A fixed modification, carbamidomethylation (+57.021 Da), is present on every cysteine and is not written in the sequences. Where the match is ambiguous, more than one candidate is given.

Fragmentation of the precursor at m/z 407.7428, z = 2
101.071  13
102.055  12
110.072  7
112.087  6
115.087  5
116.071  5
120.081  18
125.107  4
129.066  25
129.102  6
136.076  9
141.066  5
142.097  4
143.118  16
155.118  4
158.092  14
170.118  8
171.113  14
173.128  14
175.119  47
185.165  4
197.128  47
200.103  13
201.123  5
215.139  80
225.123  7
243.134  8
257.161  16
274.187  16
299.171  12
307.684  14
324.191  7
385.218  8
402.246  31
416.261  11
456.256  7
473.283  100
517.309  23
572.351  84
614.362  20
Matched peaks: 101.071 [imm Q], 102.055 [a1], 112.087 [imm R-NH3], 143.118 [int VA-CO], 158.092 [y1-NH3], 171.113 [int VA], 175.119 [y1], 200.103 [int AQ], 215.139 [a2], 225.123 [b2-H2O], 243.134 [b2], 257.161 [y2-NH3], 274.187 [y2], 299.171 [int VAQ], 324.191 [b3-H2O], 385.218 [y3-NH3], 402.246 [y3], 456.256 [y4-NH3], 473.283 [y4], 572.351 [y5]
Best match: EIVAQVR
Posterior probability: 0.98
Calculated mass: 813.4709 Da; Error: +0.2 ppm; Bond coverage: 5 of 6; Protein match: Methyl-accepting chemotaxis sensory transducer (Synpcc7942_1015, Q31PH4); Residues: 551-557; Precursor neutral mass: 813.471 Da; Residues the ladder does not order: E1-I2

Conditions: The origin of the sample is Synechococcus elongatus PCC 7942 = FACHB-805. Experimental condition: strain: PCC 7942; material: isolated thylakoid membranes; genotype: wild type; medium: BG11; treatment: growth light (40 µmol photons m-2 s-1); time: 14 days. Protease for the digest: trypsin. The data come from Q Exactive.